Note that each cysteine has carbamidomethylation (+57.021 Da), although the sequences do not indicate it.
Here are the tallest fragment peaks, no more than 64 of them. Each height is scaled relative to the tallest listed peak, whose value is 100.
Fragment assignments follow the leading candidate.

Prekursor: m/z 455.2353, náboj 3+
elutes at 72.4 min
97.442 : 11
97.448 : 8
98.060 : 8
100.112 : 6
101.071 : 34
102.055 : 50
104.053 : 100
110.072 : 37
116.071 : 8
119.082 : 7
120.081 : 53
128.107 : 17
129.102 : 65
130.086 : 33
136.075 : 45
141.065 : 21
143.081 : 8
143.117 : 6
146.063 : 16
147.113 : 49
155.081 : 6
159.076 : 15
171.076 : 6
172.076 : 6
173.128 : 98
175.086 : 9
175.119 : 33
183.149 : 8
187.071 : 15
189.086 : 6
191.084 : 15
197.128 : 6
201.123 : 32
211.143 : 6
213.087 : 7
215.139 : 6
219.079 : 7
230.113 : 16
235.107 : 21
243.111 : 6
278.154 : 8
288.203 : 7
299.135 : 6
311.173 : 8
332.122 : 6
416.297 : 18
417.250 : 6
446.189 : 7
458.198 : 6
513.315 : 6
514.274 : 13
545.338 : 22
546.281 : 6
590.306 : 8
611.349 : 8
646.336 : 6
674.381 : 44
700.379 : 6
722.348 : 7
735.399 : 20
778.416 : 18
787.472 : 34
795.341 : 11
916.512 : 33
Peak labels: 147.113 -> y1+, 416.297 -> y3+, 545.338 -> y4+, 674.381 -> y5+, 787.472 -> y6+, 916.512 -> y7+, 219.079 -> b2+, 129.102 -> y1-H2O+, 130.086 -> y1-NH3+, 514.274 -> y8-NH3++, 191.084 -> a2+, 446.189 -> int. STQE, 101.071 -> Imm-Q, 102.055 -> Imm-E, 104.053 -> Imm-M
Peptide matches: {"MSTQELEELRK": "very high"}
Chemical formula: C56H98N16O21S
Theoretical neutral mass: 1362.6813 Da
Precursor mass error: +2.0 ppm
Intensity explained: 43%
Bonds covered: 7 of 10
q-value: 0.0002
Protein match: Gamma-tubulin complex component 2 (Tubgcp2, Q921G8)
Position in protein: 129-139
Organism: Mus musculus
Order taken from the database: M1-S2, T3-Q4, L9-R10

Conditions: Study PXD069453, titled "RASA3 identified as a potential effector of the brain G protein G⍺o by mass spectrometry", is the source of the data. The sample material stems from Mus musculus. Experimental condition: material: whole brain lysate immunoprecipitate; treatment: control IgG IP; extract: gel plug in-gel tryptic digest. The proteins had been digested by trypsin. Fragment spectra were generated by HCD and measured on Q Exactive Plus.